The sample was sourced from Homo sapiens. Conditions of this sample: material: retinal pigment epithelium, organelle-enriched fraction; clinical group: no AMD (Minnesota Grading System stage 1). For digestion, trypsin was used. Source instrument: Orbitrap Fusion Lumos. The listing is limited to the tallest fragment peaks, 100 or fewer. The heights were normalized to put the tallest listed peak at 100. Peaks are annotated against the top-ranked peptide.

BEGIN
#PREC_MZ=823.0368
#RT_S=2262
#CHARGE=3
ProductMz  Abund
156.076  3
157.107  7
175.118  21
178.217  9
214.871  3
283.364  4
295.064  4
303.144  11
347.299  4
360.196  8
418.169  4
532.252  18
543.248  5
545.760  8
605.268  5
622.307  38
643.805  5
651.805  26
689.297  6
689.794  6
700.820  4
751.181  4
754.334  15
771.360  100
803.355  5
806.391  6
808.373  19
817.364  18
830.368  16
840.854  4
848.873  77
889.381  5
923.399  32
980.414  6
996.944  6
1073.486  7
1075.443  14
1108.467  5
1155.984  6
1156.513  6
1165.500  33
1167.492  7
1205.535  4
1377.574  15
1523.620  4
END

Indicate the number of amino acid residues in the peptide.
21 amino acid residues.

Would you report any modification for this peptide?
Negative.

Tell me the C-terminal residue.
R (arginine).

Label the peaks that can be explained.
771.360 b6
848.873 y15 2+
622.307 y4
1165.500 y11
923.399 y7
651.805 b10 2+
175.118 y1
808.373 y6
817.364 parent-NH3 3+
532.252 int. DYRP
830.368 b15 2+
754.334 b6-NH3
1377.574 y13
303.144 y4-NH3 2+
545.760 b8 2+
157.107 y1-H2O
1073.486 b8-NH3
689.794 y13 2+ M+1
980.414 y8
996.944 b18 2+
689.297 y13 2+
1155.984 y20 2+
543.248 b4
1108.467 y10

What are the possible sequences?
1) RQEEIDYRPDGGAGDADFHYR [99%]

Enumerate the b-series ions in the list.
b4, b6, b8, b10, b15 and b18.

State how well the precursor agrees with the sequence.
The calculated value is m/z 823.0389, and the resulting error is -2.5 ppm.